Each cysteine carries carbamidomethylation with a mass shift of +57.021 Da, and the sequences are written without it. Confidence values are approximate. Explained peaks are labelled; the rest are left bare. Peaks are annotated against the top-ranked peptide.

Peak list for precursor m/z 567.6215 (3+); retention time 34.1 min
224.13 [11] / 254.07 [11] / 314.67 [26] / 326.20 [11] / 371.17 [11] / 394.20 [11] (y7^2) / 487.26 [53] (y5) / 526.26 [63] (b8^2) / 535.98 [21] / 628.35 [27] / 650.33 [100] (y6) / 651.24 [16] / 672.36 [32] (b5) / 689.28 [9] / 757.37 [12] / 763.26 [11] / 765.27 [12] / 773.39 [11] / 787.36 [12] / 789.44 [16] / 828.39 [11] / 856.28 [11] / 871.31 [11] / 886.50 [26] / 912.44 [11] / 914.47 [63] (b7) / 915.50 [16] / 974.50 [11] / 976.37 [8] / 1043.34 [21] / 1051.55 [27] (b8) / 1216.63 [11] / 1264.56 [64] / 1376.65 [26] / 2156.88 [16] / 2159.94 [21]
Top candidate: WRESLLEHYGGTPR
Conf.: 0.90
Precursor error: -0.2 ppm

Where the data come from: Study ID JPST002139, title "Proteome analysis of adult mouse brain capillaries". Source organism: Mus musculus. Recorded for this sample: time: adult. Proteolysis: trypsin. Run on TripleTOF 5600.